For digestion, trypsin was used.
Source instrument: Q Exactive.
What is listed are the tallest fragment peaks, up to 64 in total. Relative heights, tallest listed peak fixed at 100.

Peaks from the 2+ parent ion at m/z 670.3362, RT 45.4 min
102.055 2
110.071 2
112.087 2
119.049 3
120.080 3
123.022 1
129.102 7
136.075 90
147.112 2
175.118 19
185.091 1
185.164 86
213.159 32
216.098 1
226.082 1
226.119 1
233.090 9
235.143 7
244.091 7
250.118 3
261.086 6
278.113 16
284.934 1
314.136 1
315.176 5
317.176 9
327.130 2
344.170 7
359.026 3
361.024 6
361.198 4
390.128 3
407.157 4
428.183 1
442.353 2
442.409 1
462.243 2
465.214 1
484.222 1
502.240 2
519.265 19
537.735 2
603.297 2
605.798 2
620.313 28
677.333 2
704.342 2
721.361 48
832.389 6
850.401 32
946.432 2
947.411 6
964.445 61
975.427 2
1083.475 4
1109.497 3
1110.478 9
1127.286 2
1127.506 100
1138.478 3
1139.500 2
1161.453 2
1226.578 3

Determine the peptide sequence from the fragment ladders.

A precursor at m/z 670.3362 with charge 2+ means a neutral mass of 1338.658 Da.

y series, read from the C-terminus, beginning at water plus a proton (19.018):
y1 175.118: +156.100 = R
y2 361.198: +186.080 = W
y3 462.243: +101.045 = T
y4 519.265: +57.022 = G
y5 620.313: +101.048 = T
y6 721.361: +101.048 = T
y7 850.401: +129.040 = E
y8 964.445: +114.044 = N
y9 1127.506: +163.061 = Y
y10 1226.578: +99.072 = V
Last y ion to whole peptide (MH+): 113.09 = L/I

Answer: the peptide is LVYNETTGTWR, with calculated mass 1338.657 Da. The ladders do not distinguish L from I.

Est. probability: 0.99
Annotation: 102.055 -> E immonium, 112.087 -> R-NH3 immonium, 136.075 -> Y immonium, 175.118 -> y1+, 185.164 -> a2+, 213.159 -> b2+, 216.098 -> NE-CO internal, 226.082 -> NE-H2O internal, 244.091 -> NE internal, 250.118 -> YN-CO internal, 278.113 -> YN internal, 344.170 -> y2-NH3+, 361.198 -> y2+, 407.157 -> YNE internal, 462.243 -> y3+, 502.240 -> y4-NH3+, 519.265 -> y4+, 620.313 -> y5+, 721.361 -> y6+, 832.389 -> y7-H2O+, 850.401 -> y7+, 946.432 -> y8-H2O+, 947.411 -> y8-NH3+, 964.445 -> y8+, 1109.497 -> y9-H2O+, 1110.478 -> y9-NH3+, 1127.506 -> y9+, 1226.578 -> y10+